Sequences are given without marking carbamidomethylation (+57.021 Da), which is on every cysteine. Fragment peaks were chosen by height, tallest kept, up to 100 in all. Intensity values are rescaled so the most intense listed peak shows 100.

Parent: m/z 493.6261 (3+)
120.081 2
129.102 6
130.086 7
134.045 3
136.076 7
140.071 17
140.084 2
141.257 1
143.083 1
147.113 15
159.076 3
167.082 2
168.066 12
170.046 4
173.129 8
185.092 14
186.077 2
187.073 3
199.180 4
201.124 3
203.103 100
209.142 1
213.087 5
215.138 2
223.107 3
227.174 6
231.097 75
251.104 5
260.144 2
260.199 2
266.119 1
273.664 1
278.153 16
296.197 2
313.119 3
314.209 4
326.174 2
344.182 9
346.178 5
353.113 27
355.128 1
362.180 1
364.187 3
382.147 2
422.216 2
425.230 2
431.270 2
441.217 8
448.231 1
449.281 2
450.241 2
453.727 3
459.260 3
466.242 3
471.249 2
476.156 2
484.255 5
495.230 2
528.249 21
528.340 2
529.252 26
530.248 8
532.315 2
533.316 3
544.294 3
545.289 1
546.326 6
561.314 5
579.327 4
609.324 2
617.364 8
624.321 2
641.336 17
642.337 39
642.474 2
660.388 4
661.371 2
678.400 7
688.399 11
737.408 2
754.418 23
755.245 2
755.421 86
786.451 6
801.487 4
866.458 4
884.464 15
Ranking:
- QHLSIVLAAGQTIK, probability 90%
PTMs: none
Theoretical neutral mass: 1477.8617 Da
Intensity explained: 12%
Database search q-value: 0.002
Protein match: DNA, SC005 (AO090005000254, Q2USX2)
Neutral mass: 1477.856 Da
Peak assignments:
y1-H2O: 129.10
y1-NH3: 130.09
y1: 147.11
y2: 260.20
y5²⁺: 273.66
b3-NH3: 362.18
b4-H2O: 448.23
b4: 466.24
y5: 546.33
b5-H2O: 561.31
b5: 579.33
y6: 617.36
b6-H2O: 660.39
b6-NH3: 661.37
b6: 678.40
y7: 688.40
y8: 801.49
Probable co-eluting peptide: TELLSYMK/2 at m/z 492.76, with b2 231.10, y2 278.15, b3 344.18, y3 441.22, y4 528.25, y5 641.34, y6 754.42

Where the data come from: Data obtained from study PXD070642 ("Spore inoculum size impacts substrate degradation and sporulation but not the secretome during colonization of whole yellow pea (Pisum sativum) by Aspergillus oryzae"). Organisms in this study: Lathyrus oleraceus and Aspergillus oryzae RIB40. Sample conditions: material: aqueous extract of colonized pea; time: 7 days; medium: whole yellow pea (solid-state fermentation). Digestion enzyme: trypsin. The measurements were made on Orbitrap Exploris 480.